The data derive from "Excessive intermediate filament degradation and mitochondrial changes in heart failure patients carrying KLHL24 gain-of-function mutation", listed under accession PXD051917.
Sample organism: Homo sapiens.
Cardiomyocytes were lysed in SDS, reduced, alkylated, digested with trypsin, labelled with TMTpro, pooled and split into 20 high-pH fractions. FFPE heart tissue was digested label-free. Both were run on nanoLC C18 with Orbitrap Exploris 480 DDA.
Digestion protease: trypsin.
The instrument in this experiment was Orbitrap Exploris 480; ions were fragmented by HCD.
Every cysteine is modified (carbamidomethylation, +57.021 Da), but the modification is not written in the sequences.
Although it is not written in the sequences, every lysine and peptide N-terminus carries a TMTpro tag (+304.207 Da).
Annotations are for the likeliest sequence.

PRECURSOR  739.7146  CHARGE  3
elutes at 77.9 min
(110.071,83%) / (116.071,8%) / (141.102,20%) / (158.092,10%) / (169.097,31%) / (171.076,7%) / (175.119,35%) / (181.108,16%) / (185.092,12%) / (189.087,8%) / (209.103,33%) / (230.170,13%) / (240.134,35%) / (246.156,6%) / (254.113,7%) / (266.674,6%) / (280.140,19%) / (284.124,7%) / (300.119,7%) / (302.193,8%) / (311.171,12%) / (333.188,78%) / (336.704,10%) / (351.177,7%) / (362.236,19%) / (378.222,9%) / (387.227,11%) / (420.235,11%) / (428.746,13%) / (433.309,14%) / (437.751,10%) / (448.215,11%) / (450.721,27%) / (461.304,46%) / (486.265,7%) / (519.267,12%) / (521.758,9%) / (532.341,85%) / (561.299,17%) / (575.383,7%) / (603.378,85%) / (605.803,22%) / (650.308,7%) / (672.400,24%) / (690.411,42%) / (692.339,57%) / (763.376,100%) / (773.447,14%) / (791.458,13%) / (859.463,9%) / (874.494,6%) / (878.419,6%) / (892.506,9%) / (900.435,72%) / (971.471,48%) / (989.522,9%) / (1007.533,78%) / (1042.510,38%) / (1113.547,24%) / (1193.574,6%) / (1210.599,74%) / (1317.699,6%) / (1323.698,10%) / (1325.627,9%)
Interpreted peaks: 763.38 -> y_7, 532.34 -> b_3, 603.38 -> b_4, 110.07 -> imm(H), 1007.53 -> b_8, 333.19 -> y_3, 1210.60 -> y_12, 900.44 -> y_8, 692.34 -> y_6, 971.47 -> y_9, 461.30 -> b_2, 690.41 -> b_5, 1042.51 -> y_10, 175.12 -> y_1, 240.13 -> internal PAA, 209.10 -> internal AH, 169.10 -> internal PA, 450.72 -> y_8 2+, 672.40 -> b_5-H2O, 1113.55 -> y_11, 605.80 -> y_12 2+, 141.10 -> internal PA-CO, 362.24 -> b_1, 280.14 -> internal AAH, 561.30 -> y_5, 181.11 -> internal AH-CO, 773.45 -> b_6-H2O, 433.31 -> a_2, 791.46 -> b_6, 519.27 -> internal PAAAHA, 311.17 -> internal PAAA, 448.22 -> y_4, 158.09 -> y_1-NH3, 989.52 -> b_8-H2O, 521.76 -> y_10 2+, 1325.63 -> y_13, 892.51 -> b_7, 189.09 -> internal ST, 575.38 -> a_4, 351.18 -> internal AAAH, 284.12 -> internal DPA, 171.08 -> internal ST-H2O, 1193.57 -> y_12-NH3, 246.16 -> y_2, 874.49 -> b_7-H2O, 1317.70 -> b_12
What it could be: {"GVAASTTDPAAAHAMLDSAR": "99%"}
Modifications: only the fixed ones | Formula: C86[13C]7H154N26[15N]2O32S | Bonds covered: 19 of 19 | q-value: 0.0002 | Taxon: Homo sapiens | Measured neutral mass: 2216.122 Da